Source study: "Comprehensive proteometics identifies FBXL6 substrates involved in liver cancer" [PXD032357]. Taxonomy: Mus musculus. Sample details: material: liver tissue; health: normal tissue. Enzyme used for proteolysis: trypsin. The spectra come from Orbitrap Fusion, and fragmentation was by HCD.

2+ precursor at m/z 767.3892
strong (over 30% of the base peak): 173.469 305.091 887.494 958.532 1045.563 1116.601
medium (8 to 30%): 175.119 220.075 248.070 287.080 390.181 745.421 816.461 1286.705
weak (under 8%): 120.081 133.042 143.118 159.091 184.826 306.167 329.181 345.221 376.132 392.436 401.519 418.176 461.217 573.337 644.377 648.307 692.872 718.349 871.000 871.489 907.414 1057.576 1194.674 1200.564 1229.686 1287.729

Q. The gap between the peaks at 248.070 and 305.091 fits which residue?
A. The difference is 57.021, which corresponds to glycine (G), residue mass 57.021.

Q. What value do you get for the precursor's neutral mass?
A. Result 1532.764 Da; calc: (m/z − 1.00728) × 2.

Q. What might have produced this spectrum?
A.
#1 C[Carbamidomethyl]SGIASAAATAVEVAR (0.99)

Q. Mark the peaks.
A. 175.119 (y(1)), 345.221 (y(3)), 573.337 (y(5)), 644.377 (y(6)), 745.421 (y(7)), 816.461 (y(8)), 887.494 (y(9)), 958.532 (y(10)), 1045.563 (y(11)), 1116.601 (y(12)), 1229.686 (y(13)), 1286.705 (y(14)), 248.070 (b(2)), 305.091 (b(3)), 418.176 (b(4)), 287.080 (b(3)-H2O), 133.042 (a(1)), 220.075 (a(2)), 390.181 (a(4)), 329.181 (internal-SGIA)